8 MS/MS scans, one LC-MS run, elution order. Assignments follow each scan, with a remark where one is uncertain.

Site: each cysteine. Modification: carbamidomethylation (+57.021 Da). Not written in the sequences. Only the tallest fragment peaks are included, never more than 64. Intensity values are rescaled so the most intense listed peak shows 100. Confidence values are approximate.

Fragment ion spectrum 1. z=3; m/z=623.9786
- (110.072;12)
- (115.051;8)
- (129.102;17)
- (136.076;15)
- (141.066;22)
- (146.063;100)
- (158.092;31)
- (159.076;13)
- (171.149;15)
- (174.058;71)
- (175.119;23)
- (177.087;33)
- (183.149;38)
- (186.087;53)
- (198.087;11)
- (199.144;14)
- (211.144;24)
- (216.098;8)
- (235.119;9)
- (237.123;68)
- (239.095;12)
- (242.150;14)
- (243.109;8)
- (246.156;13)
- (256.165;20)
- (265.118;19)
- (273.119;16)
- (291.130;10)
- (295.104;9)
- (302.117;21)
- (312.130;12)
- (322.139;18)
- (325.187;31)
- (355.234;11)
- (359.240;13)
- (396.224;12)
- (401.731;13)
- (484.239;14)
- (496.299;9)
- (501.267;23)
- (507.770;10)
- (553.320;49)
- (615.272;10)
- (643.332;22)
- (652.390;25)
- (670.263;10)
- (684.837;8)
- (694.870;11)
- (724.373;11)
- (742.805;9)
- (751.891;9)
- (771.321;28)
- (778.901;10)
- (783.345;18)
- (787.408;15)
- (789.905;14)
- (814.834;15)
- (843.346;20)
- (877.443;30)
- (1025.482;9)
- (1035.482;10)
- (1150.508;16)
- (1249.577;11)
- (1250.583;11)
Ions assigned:
237.123  a2
158.092  y1-NH3
175.119  y1
265.118  b2
322.139  b3
1150.508  y11
136.076  imm Y
1250.583  y12 13C
1249.577  y12
1035.482  y10
Interpretation: TYGVVVVDGSGEK[GG]SSGGR with an M+2 precursor 0.85 or other 0.15
PTMs: a diglycine remnant of ubiquitin on K13; Monoisotopic mass: 1866.9072 Da; Bonds covered: 6 of 17; Species: Phaffia rhodozyma; Measured neutral mass: 1868.914 Da (M+2 peak)

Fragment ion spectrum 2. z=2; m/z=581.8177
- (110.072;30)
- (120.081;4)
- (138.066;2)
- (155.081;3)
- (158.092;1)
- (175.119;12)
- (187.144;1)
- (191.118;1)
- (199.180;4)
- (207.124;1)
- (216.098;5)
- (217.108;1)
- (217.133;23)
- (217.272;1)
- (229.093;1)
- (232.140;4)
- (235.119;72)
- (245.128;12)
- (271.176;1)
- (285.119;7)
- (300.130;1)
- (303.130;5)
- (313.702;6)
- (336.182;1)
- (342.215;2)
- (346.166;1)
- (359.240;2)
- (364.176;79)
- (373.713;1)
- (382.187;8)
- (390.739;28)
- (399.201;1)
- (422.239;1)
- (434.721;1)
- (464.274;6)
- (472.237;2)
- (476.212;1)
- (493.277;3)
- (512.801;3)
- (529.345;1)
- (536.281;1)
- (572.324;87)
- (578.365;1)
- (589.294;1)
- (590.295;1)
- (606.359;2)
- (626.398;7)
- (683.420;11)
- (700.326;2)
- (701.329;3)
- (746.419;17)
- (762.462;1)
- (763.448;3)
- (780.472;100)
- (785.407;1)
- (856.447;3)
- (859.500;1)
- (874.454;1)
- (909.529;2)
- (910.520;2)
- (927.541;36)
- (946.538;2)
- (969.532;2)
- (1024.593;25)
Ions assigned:
746.419  y6
175.119  y1
285.119  b3-H2O
303.130  b3
216.098  b2
946.538  y8
536.281  y4
158.092  y1-NH3
373.713  y6²⁺
859.500  y7
Interpretation: TNSLPLYTPR with an M+1 precursor 0.65 or other 0.35
Measured neutral mass: 1161.621 Da (M+1 peak)

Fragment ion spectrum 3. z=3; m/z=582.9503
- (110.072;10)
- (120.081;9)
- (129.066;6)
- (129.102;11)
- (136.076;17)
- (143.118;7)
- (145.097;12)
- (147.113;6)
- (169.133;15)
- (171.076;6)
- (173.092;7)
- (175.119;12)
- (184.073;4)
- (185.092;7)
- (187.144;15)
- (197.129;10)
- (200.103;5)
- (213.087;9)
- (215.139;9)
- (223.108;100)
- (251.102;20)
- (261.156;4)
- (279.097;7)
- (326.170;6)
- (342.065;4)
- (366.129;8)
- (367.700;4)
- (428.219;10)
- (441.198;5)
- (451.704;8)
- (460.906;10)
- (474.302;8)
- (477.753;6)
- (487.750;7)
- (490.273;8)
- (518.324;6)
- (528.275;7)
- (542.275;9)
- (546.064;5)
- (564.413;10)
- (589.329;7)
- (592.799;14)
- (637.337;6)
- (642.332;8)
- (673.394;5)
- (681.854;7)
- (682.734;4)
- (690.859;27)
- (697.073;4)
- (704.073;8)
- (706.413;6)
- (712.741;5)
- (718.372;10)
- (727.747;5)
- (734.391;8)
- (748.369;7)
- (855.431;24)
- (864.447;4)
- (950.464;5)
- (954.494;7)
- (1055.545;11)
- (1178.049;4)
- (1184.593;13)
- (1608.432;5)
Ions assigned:
223.108  a2
690.859  y12²⁺
855.431  y7
251.102  b2
136.076  imm Y
169.133  internal-PV-CO
592.799  y10²⁺
1184.593  y10
175.119  y1
1055.545  y9
718.372  y6
460.906  y12³⁺
197.129  internal-PV
110.072  imm H
428.219  y7²⁺
213.087  internal-DP
474.302  y4
366.129  b3
642.332  y11²⁺
185.092  internal-DP-CO
279.097  internal-YD
681.854  y12-H2O²⁺
528.275  y9²⁺
589.329  y5
954.494  y8
748.369  y13²⁺
326.170  internal-PVE
477.753  y8²⁺
441.198  internal-DPVE
Interpretation: SYDPVETVHEDSVLR with an M+1 precursor 0.99
PTMs: none; Monoisotopic mass: 1744.8268 Da; Bonds covered: 11 of 14; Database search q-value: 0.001; Species: Phaffia rhodozyma; Measured neutral mass: 1745.829 Da (M+1 peak)

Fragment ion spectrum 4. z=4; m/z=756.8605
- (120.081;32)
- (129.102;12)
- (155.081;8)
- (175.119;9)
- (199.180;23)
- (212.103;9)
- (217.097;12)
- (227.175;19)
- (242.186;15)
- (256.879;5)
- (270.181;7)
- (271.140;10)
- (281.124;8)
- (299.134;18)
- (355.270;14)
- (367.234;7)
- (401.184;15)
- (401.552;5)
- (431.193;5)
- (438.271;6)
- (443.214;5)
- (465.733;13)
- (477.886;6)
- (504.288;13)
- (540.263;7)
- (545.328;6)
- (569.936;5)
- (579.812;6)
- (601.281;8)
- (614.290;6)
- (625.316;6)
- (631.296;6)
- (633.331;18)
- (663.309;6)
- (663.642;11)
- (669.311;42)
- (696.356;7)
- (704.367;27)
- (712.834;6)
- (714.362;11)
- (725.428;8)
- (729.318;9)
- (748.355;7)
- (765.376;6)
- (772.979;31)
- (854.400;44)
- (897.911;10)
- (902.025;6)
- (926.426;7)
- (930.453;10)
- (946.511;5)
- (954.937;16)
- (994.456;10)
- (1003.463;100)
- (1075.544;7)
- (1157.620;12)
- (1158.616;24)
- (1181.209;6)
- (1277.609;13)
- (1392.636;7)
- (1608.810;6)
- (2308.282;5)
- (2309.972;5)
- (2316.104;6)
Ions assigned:
1003.463  y17²⁺
854.400  y13²⁺
669.311  y17³⁺
120.081  imm F
704.367  y5
199.180  a2
227.175  b2
633.331  y4
299.134  internal-PGGS
954.937  y16²⁺
1277.609  y9
504.288  y3
714.362  b7
994.456  y17-H2O²⁺
897.911  y14²⁺
930.453  b9-H2O
212.103  internal-PGG
175.119  y1
155.081  internal-PG
696.356  b7-H2O
1392.636  y10
926.426  y15²⁺
1075.544  y7
625.316  b6-H2O
431.193  internal-PFAD
569.936  y13³⁺
443.214  internal-LAEE
946.511  y6
Interpretation: ILAEESAFSAPGGSPFADSDEK[GG]AESK[GG]R 0.90
PTMs: a diglycine remnant of ubiquitin on K22 and a diglycine remnant of ubiquitin on K26; Monoisotopic mass: 3023.4108 Da; Precursor mass error: +0.7 ppm; Bonds covered: 15 of 26; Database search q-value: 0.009; Species: Phaffia rhodozyma; Measured neutral mass: 3023.413 Da

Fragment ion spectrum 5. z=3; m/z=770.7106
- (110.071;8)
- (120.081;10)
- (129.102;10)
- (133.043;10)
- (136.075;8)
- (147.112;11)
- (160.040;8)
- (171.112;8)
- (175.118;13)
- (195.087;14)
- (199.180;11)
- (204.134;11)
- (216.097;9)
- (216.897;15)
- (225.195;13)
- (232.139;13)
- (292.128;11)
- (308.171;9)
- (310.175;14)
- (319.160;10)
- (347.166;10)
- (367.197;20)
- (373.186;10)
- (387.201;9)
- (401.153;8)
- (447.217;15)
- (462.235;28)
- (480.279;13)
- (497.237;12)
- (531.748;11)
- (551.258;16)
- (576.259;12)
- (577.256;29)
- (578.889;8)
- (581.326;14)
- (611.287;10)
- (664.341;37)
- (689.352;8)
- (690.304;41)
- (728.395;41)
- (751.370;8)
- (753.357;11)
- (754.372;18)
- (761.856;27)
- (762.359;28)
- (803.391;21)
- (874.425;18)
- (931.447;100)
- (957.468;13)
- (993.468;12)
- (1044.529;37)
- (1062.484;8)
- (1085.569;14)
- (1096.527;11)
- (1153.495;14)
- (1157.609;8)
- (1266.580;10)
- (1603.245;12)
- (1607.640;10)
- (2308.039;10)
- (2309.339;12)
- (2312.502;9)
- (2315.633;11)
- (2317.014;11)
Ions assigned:
931.447  y9
690.304  y6
1044.529  y10
664.341  b6
577.256  b10²⁺
803.391  y7
754.372  b14²⁺
874.425  y8
551.258  b5
447.217  y4
1153.495  b10
195.087  b2
576.259  y5
993.468  b9
497.237  b9²⁺
204.134  y2
147.112  y1
133.043  imm C(cam)
129.102  y1-H2O
319.160  y3
1266.580  b11
216.097  internal-SQ
308.171  b3
1157.609  y11
171.112  internal-IG
110.071  imm H
751.370  b7
Interpretation: GHLENISQNCLIGAINEQN[Deamidated]GK 0.99
PTMs: deamidation on N19; Monoisotopic mass: 2309.1070 Da; Precursor mass error: +1.3 ppm; Bonds covered: 17 of 20; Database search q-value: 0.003; Species: Phaffia rhodozyma; Measured neutral mass: 2309.110 Da

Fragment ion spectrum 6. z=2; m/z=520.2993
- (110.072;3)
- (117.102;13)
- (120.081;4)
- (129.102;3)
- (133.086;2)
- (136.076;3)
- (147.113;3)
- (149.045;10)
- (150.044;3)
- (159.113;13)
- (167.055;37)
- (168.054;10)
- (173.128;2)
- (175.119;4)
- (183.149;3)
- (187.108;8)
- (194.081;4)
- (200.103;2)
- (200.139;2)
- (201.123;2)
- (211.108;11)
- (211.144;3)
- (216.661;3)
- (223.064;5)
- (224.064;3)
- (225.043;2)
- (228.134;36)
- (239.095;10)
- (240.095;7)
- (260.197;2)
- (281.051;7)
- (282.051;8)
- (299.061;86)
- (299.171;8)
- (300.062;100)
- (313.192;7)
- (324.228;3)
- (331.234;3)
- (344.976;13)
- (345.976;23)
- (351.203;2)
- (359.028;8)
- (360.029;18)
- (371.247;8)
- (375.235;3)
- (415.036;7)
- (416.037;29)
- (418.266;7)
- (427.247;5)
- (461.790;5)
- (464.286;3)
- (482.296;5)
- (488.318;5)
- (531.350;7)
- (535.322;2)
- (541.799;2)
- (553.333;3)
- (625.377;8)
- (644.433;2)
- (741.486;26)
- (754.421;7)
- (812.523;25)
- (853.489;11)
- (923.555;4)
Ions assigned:
159.113  a2
853.489  y7
625.377  y5
187.108  b2
754.421  y6
313.192  y5²⁺
427.247  y7²⁺
488.318  y4
175.119  y1
375.235  y3
110.072  imm H
Interpretation: SVVEHLISR 0.85 or other 0.15
PTMs: none; Monoisotopic mass: 1038.5822 Da; Precursor mass error: +1.8 ppm; Bonds covered: 6 of 8; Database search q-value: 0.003; Species: Phaffia rhodozyma; Measured neutral mass: 1038.584 Da

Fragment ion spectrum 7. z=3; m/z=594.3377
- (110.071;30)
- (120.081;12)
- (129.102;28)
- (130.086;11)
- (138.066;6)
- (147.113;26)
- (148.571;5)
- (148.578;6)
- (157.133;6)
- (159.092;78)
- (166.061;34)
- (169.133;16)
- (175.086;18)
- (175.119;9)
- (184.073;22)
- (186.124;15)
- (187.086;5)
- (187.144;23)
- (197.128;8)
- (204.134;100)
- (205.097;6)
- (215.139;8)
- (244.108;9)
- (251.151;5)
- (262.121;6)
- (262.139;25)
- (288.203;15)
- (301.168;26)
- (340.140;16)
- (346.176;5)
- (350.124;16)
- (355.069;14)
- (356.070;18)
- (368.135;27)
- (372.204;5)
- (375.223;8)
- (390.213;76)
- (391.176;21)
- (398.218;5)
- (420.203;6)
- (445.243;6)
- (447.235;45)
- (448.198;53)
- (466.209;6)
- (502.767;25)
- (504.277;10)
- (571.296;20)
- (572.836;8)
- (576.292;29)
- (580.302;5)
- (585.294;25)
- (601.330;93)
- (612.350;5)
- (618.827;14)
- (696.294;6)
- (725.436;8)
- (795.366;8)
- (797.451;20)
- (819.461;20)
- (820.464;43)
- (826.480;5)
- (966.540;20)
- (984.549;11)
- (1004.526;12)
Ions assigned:
601.330  y5
110.071  imm H
301.168  y5²⁺
187.144  a2
797.451  y7
966.540  b9-H2O
288.203  y2
120.081  imm F
984.549  b9
504.277  y4
175.119  y1
215.139  b2
197.128  b2-H2O
725.436  b6
612.350  b5
826.480  b7
398.218  internal-FLH
Interpretation: TLFLHLTSAPVPSEIR 0.99
PTMs: none; Monoisotopic mass: 1779.9883 Da; Precursor mass error: +1.7 ppm; Bonds covered: 9 of 15; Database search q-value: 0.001; Species: Phaffia rhodozyma; Measured neutral mass: 1779.991 Da

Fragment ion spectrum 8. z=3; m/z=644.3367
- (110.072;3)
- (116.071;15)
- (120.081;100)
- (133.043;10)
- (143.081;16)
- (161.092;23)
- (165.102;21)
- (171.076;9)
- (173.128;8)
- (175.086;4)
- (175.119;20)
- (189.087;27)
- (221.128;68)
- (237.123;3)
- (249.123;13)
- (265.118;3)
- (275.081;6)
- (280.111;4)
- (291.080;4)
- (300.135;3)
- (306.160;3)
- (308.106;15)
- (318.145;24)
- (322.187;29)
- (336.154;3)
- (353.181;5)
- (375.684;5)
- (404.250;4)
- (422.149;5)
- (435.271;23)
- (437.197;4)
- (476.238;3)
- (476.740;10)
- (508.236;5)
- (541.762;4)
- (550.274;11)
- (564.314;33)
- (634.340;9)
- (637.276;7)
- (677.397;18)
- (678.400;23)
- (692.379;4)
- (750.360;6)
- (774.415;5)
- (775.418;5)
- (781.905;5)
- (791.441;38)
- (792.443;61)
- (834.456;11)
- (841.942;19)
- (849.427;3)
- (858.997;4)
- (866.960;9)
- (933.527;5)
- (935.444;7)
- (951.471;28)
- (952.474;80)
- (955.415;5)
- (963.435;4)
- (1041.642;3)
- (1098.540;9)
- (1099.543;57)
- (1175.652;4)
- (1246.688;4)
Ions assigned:
120.081  imm F
221.128  a2
841.942  y16²⁺
249.123  b2
834.456  y8
634.340  y6
637.276  internal-PMAHAE
508.236  internal-PMAHA
933.527  y9
1246.688  y12
404.250  y4
1175.652  y11
692.379  y13²⁺
437.197  internal-PMAH
110.072  imm H
300.135  internal-PMA
Interpretation: TFPMAHAEIVSLTESAVK 0.85 or other 0.15
PTMs: none; Monoisotopic mass: 1929.9870 Da; Precursor mass error: +0.7 ppm; Bonds covered: 8 of 17; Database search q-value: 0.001; Measured neutral mass: 1929.988 Da

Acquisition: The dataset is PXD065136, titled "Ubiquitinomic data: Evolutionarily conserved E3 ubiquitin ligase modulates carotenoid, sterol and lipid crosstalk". organism=Phaffia rhodozyma. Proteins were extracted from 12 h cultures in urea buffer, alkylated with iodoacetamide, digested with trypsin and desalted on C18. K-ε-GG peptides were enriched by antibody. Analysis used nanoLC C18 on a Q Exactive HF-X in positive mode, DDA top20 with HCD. Conditions of this sample: strain: CBS 6938; material: cells; time: 12 h culture; extract: K-ε-GG ubiquitin remnant peptide enrichment. Digestion was done with trypsin. The fragmentation method was HCD, and the measurements were made on Q Exactive HF-X.